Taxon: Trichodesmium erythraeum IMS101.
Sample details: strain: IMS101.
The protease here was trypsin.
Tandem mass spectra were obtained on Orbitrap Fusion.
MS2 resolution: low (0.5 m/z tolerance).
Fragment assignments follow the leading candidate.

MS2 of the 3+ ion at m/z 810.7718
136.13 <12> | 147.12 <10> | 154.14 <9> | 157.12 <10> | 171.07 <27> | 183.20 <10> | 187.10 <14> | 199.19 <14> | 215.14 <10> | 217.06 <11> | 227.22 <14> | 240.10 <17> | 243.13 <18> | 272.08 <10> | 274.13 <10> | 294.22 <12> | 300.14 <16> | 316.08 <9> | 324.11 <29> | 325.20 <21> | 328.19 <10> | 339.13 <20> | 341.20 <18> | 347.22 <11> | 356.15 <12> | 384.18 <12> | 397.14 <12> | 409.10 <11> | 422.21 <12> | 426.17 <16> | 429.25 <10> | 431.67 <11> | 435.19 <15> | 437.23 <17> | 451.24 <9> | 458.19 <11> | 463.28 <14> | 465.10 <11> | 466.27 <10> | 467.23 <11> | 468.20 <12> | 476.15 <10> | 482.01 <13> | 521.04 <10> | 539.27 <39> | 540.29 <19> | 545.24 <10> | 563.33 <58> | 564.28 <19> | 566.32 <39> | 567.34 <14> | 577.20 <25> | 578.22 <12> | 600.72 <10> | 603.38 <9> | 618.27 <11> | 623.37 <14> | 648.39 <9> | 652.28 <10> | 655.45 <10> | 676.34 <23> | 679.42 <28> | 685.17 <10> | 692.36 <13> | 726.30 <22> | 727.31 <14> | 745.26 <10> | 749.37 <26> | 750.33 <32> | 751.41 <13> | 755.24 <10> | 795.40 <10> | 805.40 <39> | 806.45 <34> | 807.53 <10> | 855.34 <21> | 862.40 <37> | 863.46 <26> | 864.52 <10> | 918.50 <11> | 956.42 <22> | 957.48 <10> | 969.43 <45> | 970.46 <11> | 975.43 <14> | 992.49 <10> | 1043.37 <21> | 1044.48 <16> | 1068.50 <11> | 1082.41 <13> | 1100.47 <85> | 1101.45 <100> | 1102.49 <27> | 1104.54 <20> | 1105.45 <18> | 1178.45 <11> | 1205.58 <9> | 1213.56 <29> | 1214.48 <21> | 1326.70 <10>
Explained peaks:
y1 +K: 147.12
y3 +SI: 347.22
y4 +E: 476.15
y5 +S: 563.33
y6 +Y: 726.30
y7 +E: 855.34
y8 +T: 956.42
y9 +S: 1043.37
y10 +G: 1100.47
y11 +L: 1213.56
y12 +I: 1326.70
b2 +IG: 171.07
b3 +E: 300.14
b4 +P: 397.14
b5 +A: 468.20
b6 +A: 539.27
b8 +PI: 749.37
b9 +L: 862.40
b11 +LE: 1104.54
y2-NH3: 243.13
y4-H2O: 458.19
y5-H2O: 545.24
y10-H2O: 1082.41
b7-H2O: 618.27
b19-H2O^2+: 969.43
a3: 272.08
immonium Y: 136.13
b6 M+1: 540.29
y5 M+1: 564.28
y8 M+1: 957.48
y9 M+1: 1044.48
y11 M+1: 1214.48
Best candidate: IGEPAAPILLEILGSTEYSESIK, 99%
Formula: C110H180N24O37 | Calculated monoisotopic mass: 2429.2941 Da | Cleavages seen: 18 of 22 | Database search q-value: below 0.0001 | Protein: PBS lyase HEAT-like repeat (Tery_0978, Q117G5) | Taxon: Trichodesmium erythraeum | Residues the ladder does not order: I1-G2, P7-I8, L10-E11, S21-I22